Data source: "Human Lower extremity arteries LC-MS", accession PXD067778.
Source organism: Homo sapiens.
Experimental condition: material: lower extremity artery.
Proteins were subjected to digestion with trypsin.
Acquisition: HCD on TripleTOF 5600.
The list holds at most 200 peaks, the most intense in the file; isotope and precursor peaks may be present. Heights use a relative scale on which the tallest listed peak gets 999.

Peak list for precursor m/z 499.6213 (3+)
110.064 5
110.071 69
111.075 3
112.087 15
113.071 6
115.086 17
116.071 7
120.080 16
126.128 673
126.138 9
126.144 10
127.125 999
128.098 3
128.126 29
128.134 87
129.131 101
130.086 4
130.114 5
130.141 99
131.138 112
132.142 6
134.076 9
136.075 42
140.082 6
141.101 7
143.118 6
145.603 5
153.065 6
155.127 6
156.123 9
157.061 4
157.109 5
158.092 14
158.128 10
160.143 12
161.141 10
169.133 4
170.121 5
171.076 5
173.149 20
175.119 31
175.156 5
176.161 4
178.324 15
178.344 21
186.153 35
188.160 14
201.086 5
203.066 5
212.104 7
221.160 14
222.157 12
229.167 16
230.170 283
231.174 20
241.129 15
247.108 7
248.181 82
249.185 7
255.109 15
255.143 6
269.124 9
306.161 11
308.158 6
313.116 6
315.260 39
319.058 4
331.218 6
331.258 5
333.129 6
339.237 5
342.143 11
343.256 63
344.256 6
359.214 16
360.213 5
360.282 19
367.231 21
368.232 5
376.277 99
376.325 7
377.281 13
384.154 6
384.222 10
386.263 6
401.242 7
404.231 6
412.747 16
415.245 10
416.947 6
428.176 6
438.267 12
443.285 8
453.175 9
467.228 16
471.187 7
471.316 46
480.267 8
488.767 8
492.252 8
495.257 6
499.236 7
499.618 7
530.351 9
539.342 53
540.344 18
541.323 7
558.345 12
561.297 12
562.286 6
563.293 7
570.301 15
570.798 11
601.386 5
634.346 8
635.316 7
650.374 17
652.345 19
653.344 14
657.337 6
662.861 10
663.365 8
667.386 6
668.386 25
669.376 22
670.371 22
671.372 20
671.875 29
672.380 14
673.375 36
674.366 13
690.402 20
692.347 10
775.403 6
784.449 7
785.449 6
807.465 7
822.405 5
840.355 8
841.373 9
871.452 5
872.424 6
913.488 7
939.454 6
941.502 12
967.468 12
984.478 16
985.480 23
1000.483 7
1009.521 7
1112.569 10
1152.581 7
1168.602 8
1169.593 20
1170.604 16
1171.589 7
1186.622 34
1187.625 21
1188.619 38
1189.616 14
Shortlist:
  (+229.16)-IQSDREYK(+229.16) (low, 50%)
  (+229.16)-LQSDREYK(+229.16) (low, 50%)
Neutral mass: 1495.842 Da
Ion assignments under the best match:
- 112.087: imm. R-NH3
- 126.128: reporter
- 127.125: reporter
- 128.126: reporter
- 128.134: reporter
- 129.131: reporter
- 130.141: reporter
- 131.138: reporter
- 132.142: reporter iso1
- 136.075: imm. Y
- 230.170: tag ion
- 231.174: tag ion iso1
- 315.260: a1
- 343.256: b1
- 344.256: b1 iso1
- 376.277: y1
- 377.281: y1 iso1
- 404.231: y4-NH3 2+
- 412.747: y4 2+
- 415.245: b5 2+
- 471.316: b2
- 530.351: a3
- 539.342: y2
- 540.344: y2 iso1
- 541.323: b3-NH3
- 558.345: b3
- 561.297: b7 2+
- 650.374: y3-H2O
- 668.386: y3
- 673.375: b4
- 807.465: y4-NH3
- 941.502: b6-NH3
- 1009.521: y6-NH3